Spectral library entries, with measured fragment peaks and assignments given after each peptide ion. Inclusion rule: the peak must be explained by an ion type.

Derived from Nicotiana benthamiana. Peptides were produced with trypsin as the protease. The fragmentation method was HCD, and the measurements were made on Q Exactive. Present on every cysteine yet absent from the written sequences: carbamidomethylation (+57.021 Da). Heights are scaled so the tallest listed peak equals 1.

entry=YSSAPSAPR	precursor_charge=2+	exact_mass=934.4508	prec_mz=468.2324
169.097 -- 0.138 [internal AP]
175.071 -- 0.167 [internal SS]
175.119 -- 0.182 [y1]
223.108 -- 0.379 [a2]
233.092 -- 0.211 [b2-H2O]
251.102 -- 0.156 [b2]
255.145 -- 0.139 [y2-NH3]
264.150 -- 0.479 [y5(2+)]
272.171 -- 0.153 [y2]
320.124 -- 0.280 [b3-H2O]
430.239 -- 0.133 [y4]
527.293 -- 1.000 [y5]
598.332 -- 0.213 [y6]
685.362 -- 0.639 [y7]
772.394 -- 0.682 [y8]
//
Probability: 99%

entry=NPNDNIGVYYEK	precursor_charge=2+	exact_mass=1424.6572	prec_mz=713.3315
212.103 -- 0.339 [b2]
439.220 -- 0.415 [y3]
602.285 -- 0.387 [y4]
656.318 -- 0.427 [y11(2+)]
704.333 -- 0.987 [parent-H2O(2+)]
704.826 -- 1.000 [parent-NH3(2+)]
758.372 -- 0.848 [y6]
1100.520 -- 0.414 [y9]
//
Probability: 90%

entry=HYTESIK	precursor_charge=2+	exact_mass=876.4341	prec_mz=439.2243
230.129 -- 0.344 [y4-NH3(2+)]
260.197 -- 0.469 [y2]
273.136 -- 0.897 [a2]
301.131 -- 1.000 [b2]
347.231 -- 0.376 [y3]
531.221 -- 0.409 [b4]
577.320 -- 0.630 [y5]
600.245 -- 0.668 [b5-H2O]
618.254 -- 0.512 [b5]
740.382 -- 0.975 [y6]
//
Probability: 95%

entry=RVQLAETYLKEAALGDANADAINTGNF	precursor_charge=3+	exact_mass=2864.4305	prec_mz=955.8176
216.097 -- 0.404 [internal NT]
280.129 -- 0.303 [y2]
438.197 -- 0.200 [y4]
552.241 -- 0.302 [y5]
697.397 -- 0.315 [b6]
701.887 -- 0.196 [b12(2+)]
737.407 -- 0.217 [b13(2+)]
793.946 -- 0.220 [b14(2+)]
798.448 -- 0.254 [b7]
879.969 -- 0.328 [b16(2+)]
961.506 -- 0.481 [b8]
972.514 -- 0.234 [b18(2+)]
1065.546 -- 0.565 [b20(2+)]
1074.594 -- 1.000 [b9]
1101.062 -- 0.449 [b21(2+)]
1157.606 -- 0.367 [b22(2+)]
1202.683 -- 0.198 [b10]
1214.627 -- 0.258 [b23(2+)]
1215.126 -- 0.511 [b23(2+) M+1]
1296.625 -- 0.362 [y25-H2O(2+)]
//
Probability: 99%

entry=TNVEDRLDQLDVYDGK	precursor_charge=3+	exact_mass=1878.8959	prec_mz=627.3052
186.123 -- 0.227 [y2-H2O]
199.071 -- 0.147 [b2-NH3]
201.123 -- 0.261 [internal VE-CO]
204.134 -- 0.635 [y2]
216.098 -- 1.000 [b2]
229.118 -- 0.136 [internal VE]
319.162 -- 0.281 [y3]
482.222 -- 0.348 [y4]
581.292 -- 0.274 [y5]
696.315 -- 0.455 [y6]
697.334 -- 0.127 [b6-H2O]
718.854 -- 0.336 [y12(2+)]
719.356 -- 0.344 [y12(2+) M+1]
774.372 -- 0.151 [y13-H2O(2+)]
774.864 -- 0.206 [y13-NH3(2+)]
783.375 -- 0.771 [y13(2+)]
809.399 -- 0.310 [y7]
832.907 -- 0.785 [y14(2+)]
1054.488 -- 0.131 [b9-NH3]
//
Probability: 99%